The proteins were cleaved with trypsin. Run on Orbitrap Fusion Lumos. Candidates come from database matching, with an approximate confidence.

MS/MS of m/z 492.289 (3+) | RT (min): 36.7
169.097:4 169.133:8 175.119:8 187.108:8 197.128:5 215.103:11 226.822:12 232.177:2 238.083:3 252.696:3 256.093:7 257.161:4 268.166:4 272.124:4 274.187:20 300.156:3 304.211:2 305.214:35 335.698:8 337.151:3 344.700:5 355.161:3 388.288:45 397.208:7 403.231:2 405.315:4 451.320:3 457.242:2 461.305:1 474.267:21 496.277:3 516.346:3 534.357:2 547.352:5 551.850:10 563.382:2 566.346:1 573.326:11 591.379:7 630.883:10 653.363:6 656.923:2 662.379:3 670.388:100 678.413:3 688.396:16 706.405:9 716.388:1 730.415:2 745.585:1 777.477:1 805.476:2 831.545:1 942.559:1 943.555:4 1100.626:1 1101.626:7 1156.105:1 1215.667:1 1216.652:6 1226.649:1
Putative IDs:
1. VDGTK[+304.2071]PVAEVR 0.99
Molecular formula: C58[13C]7H112N16[15N]2O20; Theoretical neutral mass: 1473.8476 Da; Intensity explained: 68%; Bonds covered: 9 of 10; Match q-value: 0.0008; Precursor neutral mass: 1473.845 Da; Residues the ladder does not order: P6-V7
Fragment assignments:
169.097 4 ?
169.133 8 internal PV-CO
175.119 8 y1
187.108 8 a2
197.128 5 internal PV
215.103 11 b2
226.822 12 ?
232.177 2 ?
238.083 3 ?
252.696 3 ?
256.093 7 ?
257.161 4 y2-NH3
268.166 4 internal PVA
272.124 4 b3
274.187 20 y2
300.156 3 internal VAE
304.211 2 ?
305.214 35 whole tag
335.698 8 y6++
337.151 3 ?
344.700 5 ?
355.161 3 b4-H2O
388.288 45 ?
397.208 7 internal PVAE
403.231 2 y3
405.315 4 ?
451.320 3 ?
457.242 2 y4-NH3
461.305 1 ?
474.267 21 y4
496.277 3 internal PVAEV
516.346 3 internal TK[+304.2071]-H2O
534.357 2 internal TK[+304.2071]
547.352 5 ?
551.850 10 y7++
563.382 2 ?
566.346 1 ?
573.326 11 ?
591.379 7 internal GTK[+304.2071]
630.883 10 y9++
653.363 6 y6-NH3
656.923 2 ?
662.379 3 ?
670.388 100 y6
678.413 3 ?
688.396 16 y10++
706.405 9 internal DGTK[+304.2071]
716.388 1 ?
730.415 2 ?
745.585 1 ?
777.477 1 a5
805.476 2 b5
831.545 1 ?
942.559 1 ?
943.555 4 ?
1100.626 1 ?
1101.626 7 ?
1156.105 1 ?
1215.667 1 ?
1216.652 6 ?
1226.649 1 ?